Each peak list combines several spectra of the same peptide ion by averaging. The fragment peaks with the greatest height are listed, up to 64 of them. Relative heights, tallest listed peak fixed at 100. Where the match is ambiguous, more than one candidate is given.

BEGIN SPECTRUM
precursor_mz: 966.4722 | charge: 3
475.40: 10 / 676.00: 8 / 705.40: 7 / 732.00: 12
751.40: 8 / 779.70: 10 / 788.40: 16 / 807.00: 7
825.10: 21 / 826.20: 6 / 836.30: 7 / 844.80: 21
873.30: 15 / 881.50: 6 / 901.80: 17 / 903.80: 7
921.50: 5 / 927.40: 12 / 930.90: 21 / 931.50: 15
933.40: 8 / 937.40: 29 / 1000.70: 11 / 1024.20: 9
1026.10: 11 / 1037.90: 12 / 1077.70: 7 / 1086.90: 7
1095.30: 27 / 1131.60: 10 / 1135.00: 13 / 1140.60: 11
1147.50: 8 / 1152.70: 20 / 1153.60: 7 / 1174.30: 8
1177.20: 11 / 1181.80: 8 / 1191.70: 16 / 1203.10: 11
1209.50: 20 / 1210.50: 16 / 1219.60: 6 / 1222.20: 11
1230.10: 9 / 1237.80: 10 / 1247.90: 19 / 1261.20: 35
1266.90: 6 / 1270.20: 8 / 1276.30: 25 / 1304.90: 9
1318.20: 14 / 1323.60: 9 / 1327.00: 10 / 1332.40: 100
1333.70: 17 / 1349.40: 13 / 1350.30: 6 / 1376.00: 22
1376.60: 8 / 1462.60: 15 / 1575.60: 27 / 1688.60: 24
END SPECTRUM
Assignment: NMITGTSQADC[+57.0215]AVLIIGGGTGEFEAGISK
Est. probability: 0.99
Next best: none found
Modified residues: carbamidomethylation on C11 | Elemental formula: C122H201N33O44S2 | Theoretical neutral mass: 2896.3947 Da | Residues whose order the peaks leave open: N1-M2, G5-T6, Q8-V13, G19-T20, G21-E22
Ions assigned: y5 at 475.40, y7 at 751.40, y9 at 937.40, y11 at 1095.30, y12 at 1152.70, y13 at 1209.50, y23²⁺ at 1140.60, y25²⁺ at 1219.60, y26²⁺ at 1270.20, y27²⁺ at 1327.00, b7 at 705.40, b13 at 1349.40, b14 at 1462.60, b14²⁺ at 732.00, b15 at 1575.60, b15²⁺ at 788.40, b16 at 1688.60, b16²⁺ at 844.80, b17²⁺ at 873.30, b18²⁺ at 901.80, b23²⁺ at 1147.50, b25²⁺ at 1247.90, b26²⁺ at 1276.30, b27²⁺ at 1332.40, b28²⁺ at 1376.00, y23-H2O²⁺ at 1131.60, y26-H2O²⁺ at 1261.20, b19-H2O²⁺ at 921.50, b24-H2O²⁺ at 1203.10, b26-H2O²⁺ at 1266.90, b27-H2O²⁺ at 1323.60, b19²⁺ or y19-H2O²⁺ at 930.90, y12 isotope at 1153.60, y13 isotope at 1210.50, b13 isotope at 1350.30

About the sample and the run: Derived from Schizosaccharomyces pombe. MS2 fragmentation method: CID. Fragment tolerance: 0.5 m/z.